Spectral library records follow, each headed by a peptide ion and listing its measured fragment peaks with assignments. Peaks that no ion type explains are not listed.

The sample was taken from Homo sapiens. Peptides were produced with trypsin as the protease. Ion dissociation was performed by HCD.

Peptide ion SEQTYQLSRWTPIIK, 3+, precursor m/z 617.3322
> 101.071 394 <Imm-Q>;
> 102.055 168 <Imm-E>;
> 129.102 545 <y1-H2O>;
> 130.086 292 <y1-NH3>;
> 136.076 290 <Imm-Y>;
> 147.113 516 <y1>;
> 159.091 168 <Imm-W>;
> 173.128 90 <internal LS-CO>;
> 183.149 103 <internal PI-CO>;
> 189.087 1000 <a2>;
> 201.123 150 <internal LS>;
> 211.143 123 <internal PI>;
> 217.081 592 <b2>;
> 230.113 82 <internal QT>;
> 260.196 385 <y2>;
> 470.333 285 <y4>;
> 500.800 97 <y8++>;
> 557.343 198 <y9++>;
> 612.858 85 <y10-NH3++>;
> 621.373 237 <y10++>;
> 702.903 359 <y11++>;
> 753.426 539 <y12++>;
> 808.449 202 <y13-H2O++>;
> 808.945 367 <y13-NH3++>;
> 817.455 520 <y13++>
Confidence: 99%

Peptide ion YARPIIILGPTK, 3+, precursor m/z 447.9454
> 127.087 96 <internal GP-CO>;
> 129.102 461 <y1-H2O>;
> 130.086 275 <y1-NH3>;
> 136.075 296 <Imm-Y>;
> 143.118 114 <internal LG-CO>;
> 147.113 366 <y1>;
> 155.081 113 <internal GP>;
> 171.112 171 <internal LG>;
> 199.107 173 <internal PT>;
> 345.214 344 <y3>;
> 391.205 149 <b3>;
> 402.234 949 <y4>;
> 515.318 810 <y5>;
> 573.350 255 <a5>;
> 589.885 119 <y11++>;
> 601.345 789 <b5>;
> 628.402 396 <y6>;
> 686.433 406 <a6>;
> 714.428 1000 <b6>;
> 799.518 143 <a7>;
> 827.511 334 <b7>
Confidence: 99%

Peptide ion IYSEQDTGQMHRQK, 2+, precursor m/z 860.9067
> 101.071 174 <Imm-Q>;
> 129.102 189 <y1-H2O>;
> 136.076 441 <Imm-Y>;
> 249.160 805 <a2>;
> 277.155 363 <b2>;
> 431.275 335 <y3>;
> 460.166 185 <internal SEQD>;
> 493.252 169 <y8++>;
> 568.333 381 <y4>;
> 679.320 232 <y11++>;
> 713.826 235 <y12-H2O++>;
> 714.315 308 <y12-NH3++>;
> 722.833 1000 <y12++>;
> 787.851 346 <b13++>;
> 804.362 728 <y13++>;
> 837.352 211 <b7>;
> 851.896 627 <p-H2O++>;
> 852.397 733 <p-NH3++>;
> 867.417 188 <y7-NH3>;
> 884.452 302 <y7>;
> 985.498 991 <y8>;
> 1100.529 485 <y9>;
> 1228.574 237 <y10>;
> 1444.644 568 <y12>
Confidence: 99%

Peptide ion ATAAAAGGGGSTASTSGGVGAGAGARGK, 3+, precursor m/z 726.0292
> 143.082 133 <internal AA>;
> 145.097 86 <a2>;
> 155.081 204 <b2-H2O>;
> 173.092 132 <b2>;
> 214.118 161 <internal AAA>;
> 226.118 503 <b3-H2O>;
> 244.129 262 <b3>;
> 285.156 90 <internal AAAA>;
> 287.171 100 <a4>;
> 297.156 173 <b4-H2O>;
> 315.166 294 <b4>;
> 358.209 75 <a5>;
> 368.193 267 <b5-H2O>;
> 386.204 223 <b5>;
> 439.230 138 <b6-H2O>;
> 457.241 62 <b6>;
> 488.294 68 <y5>;
> 616.355 109 <y7>;
> 616.821 54 <y15++>;
> 744.410 249 <y9>;
> 774.890 77 <y19++>;
> 803.400 153 <y20++>;
> 831.909 302 <y21++>;
> 860.422 1000 <y22++>;
> 886.935 64 <y23-H2O++>;
> 895.940 691 <y23++>;
> 931.457 444 <y24++>;
> 957.523 137 <y12>;
> 966.974 141 <y25++>;
> 1002.497 78 <y26++>;
> 1044.553 163 <y13>;
> 1145.599 123 <y14>;
> 1232.633 211 <y15>;
> 1303.676 105 <y16>
Confidence: 99%